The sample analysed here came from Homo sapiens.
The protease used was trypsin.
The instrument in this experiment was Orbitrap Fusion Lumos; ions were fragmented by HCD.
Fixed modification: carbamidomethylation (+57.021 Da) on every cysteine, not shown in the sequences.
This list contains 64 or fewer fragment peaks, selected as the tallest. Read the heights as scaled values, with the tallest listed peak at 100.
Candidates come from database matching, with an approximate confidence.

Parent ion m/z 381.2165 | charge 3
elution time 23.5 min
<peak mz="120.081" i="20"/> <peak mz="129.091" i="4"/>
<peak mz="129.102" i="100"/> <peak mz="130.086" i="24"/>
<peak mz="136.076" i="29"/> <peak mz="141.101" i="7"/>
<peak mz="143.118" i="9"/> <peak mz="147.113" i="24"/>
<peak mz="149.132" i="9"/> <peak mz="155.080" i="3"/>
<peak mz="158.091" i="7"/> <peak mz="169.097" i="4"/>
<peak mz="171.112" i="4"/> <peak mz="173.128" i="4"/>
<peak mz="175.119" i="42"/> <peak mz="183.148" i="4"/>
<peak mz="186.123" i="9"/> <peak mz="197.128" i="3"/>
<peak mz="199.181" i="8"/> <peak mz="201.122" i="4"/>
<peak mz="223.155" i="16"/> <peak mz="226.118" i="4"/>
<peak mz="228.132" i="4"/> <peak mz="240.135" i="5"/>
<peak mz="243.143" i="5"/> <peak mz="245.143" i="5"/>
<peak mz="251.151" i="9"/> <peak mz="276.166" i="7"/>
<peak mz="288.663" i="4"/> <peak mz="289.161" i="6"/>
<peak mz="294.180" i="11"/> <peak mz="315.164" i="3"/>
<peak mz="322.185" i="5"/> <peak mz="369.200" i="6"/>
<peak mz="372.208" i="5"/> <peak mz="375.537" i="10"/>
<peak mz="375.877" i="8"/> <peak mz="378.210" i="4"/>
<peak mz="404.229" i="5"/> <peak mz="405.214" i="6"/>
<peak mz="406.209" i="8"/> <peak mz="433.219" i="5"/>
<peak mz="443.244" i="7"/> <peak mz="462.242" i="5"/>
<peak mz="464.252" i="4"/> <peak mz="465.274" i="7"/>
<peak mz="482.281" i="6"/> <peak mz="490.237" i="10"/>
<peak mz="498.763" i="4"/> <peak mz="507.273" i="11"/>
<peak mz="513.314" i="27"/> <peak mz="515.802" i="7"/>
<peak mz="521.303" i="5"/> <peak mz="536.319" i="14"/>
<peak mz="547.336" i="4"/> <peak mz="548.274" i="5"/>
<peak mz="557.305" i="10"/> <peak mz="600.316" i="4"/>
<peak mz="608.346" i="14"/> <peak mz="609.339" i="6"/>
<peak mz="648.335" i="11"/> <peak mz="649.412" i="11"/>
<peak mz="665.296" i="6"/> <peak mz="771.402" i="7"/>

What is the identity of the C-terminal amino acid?
Lysine, K.

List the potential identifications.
{"KGGKYSVQFK": "99%"}

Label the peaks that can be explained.
120.081 [immonium F]; 129.102 [y_1-H2O]; 130.086 [y_1-NH3]; 136.076 [immonium Y]; 147.113 [y_1]; 169.097 [b_2-NH3]; 186.123 [b_2]; 226.118 [b_3-NH3]; 243.143 [b_3]; 294.180 [y_2]; 315.164 [internal SVQ]; 375.537 [p-NH3^3]; 404.229 [y_3-H2O]; 405.214 [y_3-NH3]; 406.209 [internal GGKY]; 498.763 [y_9-NH3^2]; 507.273 [y_9^2]; 521.303 [y_4]; 771.402 [y_6]

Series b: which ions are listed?
b2 and b3.

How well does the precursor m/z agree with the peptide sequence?
Since the calculated m/z is 381.2170, the error works out to -1.3 ppm.

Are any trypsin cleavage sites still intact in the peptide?
The count is 2, after K1 and K4.